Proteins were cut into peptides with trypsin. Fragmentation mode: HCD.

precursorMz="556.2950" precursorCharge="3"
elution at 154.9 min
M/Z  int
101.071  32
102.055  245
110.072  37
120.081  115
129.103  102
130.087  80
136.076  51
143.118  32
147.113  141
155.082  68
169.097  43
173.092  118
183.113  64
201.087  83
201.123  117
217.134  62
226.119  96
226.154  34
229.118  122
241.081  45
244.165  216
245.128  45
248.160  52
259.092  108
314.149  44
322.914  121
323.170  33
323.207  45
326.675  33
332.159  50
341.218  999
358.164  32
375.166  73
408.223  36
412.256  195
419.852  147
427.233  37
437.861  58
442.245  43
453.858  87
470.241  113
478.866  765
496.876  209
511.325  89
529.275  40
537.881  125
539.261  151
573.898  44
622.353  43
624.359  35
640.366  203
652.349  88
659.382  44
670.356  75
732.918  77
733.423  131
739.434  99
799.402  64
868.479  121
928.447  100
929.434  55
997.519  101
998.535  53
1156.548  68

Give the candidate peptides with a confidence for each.
PGAPFSIEEVEVAPPK - firm

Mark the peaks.
102.055 -> Imm-E, 120.081 -> Imm-F, 129.103 -> y1-H2O, 130.087 -> y1-NH3, 147.113 -> y1, 155.082 -> b2, 169.097 -> internal-AP, 183.113 -> internal-SI-H2O, 201.123 -> internal-SI, 217.134 -> internal-PF-CO, 226.119 -> b3, 226.154 -> y2-H2O, 229.118 -> internal-EV, 241.081 -> internal-EE-H2O, 244.165 -> y2, 245.128 -> internal-PF, 259.092 -> internal-EE, 314.149 -> internal-PFS-H2O, 323.170 -> b4, 323.207 -> y3-H2O, 332.159 -> internal-PFS, 341.218 -> y3, 358.164 -> internal-EEV, 412.256 -> y4, 442.245 -> a5, 470.241 -> b5, 511.325 -> y5, 539.261 -> b6-H2O, 622.353 -> y6-H2O, 640.366 -> y6, 652.349 -> b7-H2O, 670.356 -> b7, 739.434 -> y7, 799.402 -> b8, 868.479 -> y8, 928.447 -> b9, 997.519 -> y9, 1156.548 -> b11

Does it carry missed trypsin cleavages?
No.

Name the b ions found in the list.
b2, b3, b4, b5, b7, b8, b9 and b11.

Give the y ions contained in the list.
y1, y2, y3, y4, y5, y6, y7, y8 and y9.

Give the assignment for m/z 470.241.
The ion observed at m/z 470.241 is b5. It represents the first 5 residues (PGAPF), charge 1+.